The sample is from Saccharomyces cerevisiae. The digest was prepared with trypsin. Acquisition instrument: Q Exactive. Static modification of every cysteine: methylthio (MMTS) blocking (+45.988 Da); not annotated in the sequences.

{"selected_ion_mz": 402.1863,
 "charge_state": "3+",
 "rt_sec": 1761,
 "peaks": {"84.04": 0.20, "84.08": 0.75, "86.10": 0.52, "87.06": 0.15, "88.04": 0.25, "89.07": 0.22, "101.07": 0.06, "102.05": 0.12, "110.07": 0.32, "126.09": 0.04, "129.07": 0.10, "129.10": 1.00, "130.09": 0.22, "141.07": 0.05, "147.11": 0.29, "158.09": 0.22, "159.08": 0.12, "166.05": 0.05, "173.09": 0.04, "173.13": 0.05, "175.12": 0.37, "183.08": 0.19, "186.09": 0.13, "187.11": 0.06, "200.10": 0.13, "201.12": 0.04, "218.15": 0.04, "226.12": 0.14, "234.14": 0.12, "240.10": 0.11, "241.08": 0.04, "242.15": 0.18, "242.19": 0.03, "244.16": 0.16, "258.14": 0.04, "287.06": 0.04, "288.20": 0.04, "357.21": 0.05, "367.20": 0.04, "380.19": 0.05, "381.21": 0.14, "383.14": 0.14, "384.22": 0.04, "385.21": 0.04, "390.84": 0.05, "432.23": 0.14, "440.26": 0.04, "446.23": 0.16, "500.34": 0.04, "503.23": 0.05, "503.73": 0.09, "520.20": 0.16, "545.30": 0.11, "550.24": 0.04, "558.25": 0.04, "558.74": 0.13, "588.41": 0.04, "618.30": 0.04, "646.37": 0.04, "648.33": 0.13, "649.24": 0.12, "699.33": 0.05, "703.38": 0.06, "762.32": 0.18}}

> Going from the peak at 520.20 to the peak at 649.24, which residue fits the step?
The residue matching the gap of 129.04 is glutamate (E), residue mass 129.04.

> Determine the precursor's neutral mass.
1203.537 Da. Working: subtract the proton mass 1.00728 from the m/z, then multiply by 3.

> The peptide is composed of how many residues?
A total of 10 residues.

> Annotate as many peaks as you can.
mz,ion
147.11,y1
234.14,y2
383.14,y3
520.20,y4
649.24,y5
762.32,y6
503.23,y8++
200.10,b2
129.10,y1-H2O
130.09,y1-NH3
558.25,y9-H2O++
558.74,y9-NH3++
183.08,b2-NH3
357.21,int DKL
380.19,int LEH
84.04,imm(E-H2O)
84.08,imm(K-NH3)
86.10,imm(L/I)
88.04,imm(D)
101.07,imm(Q)
102.05,imm(E)
110.07,imm(H)

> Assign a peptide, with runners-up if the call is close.
* AQDKLEHCSK (99%)

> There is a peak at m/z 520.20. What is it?
The peak at m/z 520.20 belongs to y4, i.e. the last 4 residues (HCSK), charge 1+.

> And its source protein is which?
Protein SLA2 (SLA2, P33338), residues 882 to 891.